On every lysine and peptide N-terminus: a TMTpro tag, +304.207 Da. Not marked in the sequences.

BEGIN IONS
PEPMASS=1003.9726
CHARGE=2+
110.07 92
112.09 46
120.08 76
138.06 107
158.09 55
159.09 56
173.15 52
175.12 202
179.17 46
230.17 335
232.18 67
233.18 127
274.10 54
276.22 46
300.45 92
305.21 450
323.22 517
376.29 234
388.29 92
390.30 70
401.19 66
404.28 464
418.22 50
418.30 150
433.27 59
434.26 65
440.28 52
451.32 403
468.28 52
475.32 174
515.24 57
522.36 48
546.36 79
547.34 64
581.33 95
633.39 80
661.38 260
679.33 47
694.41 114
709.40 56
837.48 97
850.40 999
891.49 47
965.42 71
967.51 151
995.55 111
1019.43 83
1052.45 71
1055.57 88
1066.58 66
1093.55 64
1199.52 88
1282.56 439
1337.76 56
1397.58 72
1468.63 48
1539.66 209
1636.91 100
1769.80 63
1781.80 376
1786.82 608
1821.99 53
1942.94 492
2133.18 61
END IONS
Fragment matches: 850.40 = y7; 404.28 = b1; 305.21 = intact tag; 1282.56 = y11-CH4SO; 661.38 = b4; 376.29 = a1; 1539.66 = y14-CH4SO; 175.12 = y1; 475.32 = b2; 1199.52 = y10; 633.39 = a4; 546.36 = b3; 120.08 = immonium F; 1397.58 = y12-CH4SO; 965.42 = y8; 1052.45 = y9; 401.19 = y3-NH3; 1093.55 = b8-CH4SO; 515.24 = y4-NH3; 159.09 = immonium W; 158.09 = y1-NH3; 418.22 = y3; 1468.63 = y13-CH4SO; 679.33 = y5; 891.49 = b6-CH4SO; 112.09 = immonium R-NH3
Candidates, best first: {"VAADM[+15.9949]FSDGNFNWGR": "99%"}
Modifications: oxidation on M5 | Molecular formula: C82[13C]7H128N22[15N]2O27S | Calculated monoisotopic mass: 2005.9277 Da | Precursor error: +1.5 ppm | Explained intensity: 46% | Bonds covered: 11 of 14 | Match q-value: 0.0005 | Protein's organism: Homo sapiens | Neutral mass: 2005.931 Da | Residues whose order the peaks leave open: G9-N10, F11-N12, W13-G14

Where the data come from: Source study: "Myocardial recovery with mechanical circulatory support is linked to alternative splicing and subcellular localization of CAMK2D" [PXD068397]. Species of origin: Homo sapiens. Proteolysis was carried out with trypsin. MS instrument: Q Exactive HF-X. Charge deconvolution was applied to those fragments whose charge was readable.